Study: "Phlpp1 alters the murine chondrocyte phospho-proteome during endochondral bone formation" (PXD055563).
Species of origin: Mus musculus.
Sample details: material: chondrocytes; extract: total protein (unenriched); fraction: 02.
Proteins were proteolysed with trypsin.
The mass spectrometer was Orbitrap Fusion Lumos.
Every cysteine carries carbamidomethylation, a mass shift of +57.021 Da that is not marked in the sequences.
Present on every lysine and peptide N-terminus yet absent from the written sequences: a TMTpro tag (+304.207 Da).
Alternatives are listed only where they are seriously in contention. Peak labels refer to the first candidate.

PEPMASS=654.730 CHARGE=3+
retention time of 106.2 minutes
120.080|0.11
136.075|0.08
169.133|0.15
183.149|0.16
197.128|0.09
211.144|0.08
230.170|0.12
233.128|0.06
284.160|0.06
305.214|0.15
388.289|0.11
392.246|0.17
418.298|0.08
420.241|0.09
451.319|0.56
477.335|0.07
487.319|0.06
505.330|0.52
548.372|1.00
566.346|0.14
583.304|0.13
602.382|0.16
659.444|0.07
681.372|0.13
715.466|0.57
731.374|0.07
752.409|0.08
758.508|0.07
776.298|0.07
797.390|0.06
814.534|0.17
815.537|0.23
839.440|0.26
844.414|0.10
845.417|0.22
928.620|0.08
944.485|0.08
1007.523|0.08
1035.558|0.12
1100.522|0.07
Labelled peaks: 169.133 is internal PV-CO; 183.149 is internal IP-CO; 197.128 is internal PV; 211.144 is internal IP; 284.160 is internal PVS; 305.214 is intact tag; 392.246 is b(1); 451.319 is y(1); 477.335 is a(2); 487.319 is b(2)-H2O; 505.330 is b(2); 566.346 is y(2); 602.382 is b(3); 681.372 is y(3); 715.466 is b(4); 752.409 is y(4); 814.534 is b(5); 839.440 is y(5); 1035.558 is y(7)
Peptide call: SIPIVLPVSADDK - 0.99
PTMs: only the fixed ones
Molecular formula: C77[13C]14H154N16[15N]4O26
Monoisotopic mass: 1961.1694 Da
Intensity explained: 55%
Bonds covered: 11 of 12
Observed mass: 1961.168 Da
Peptide ends: one end was not made by the enzyme
Order not fixed by the main ion series: P7-V8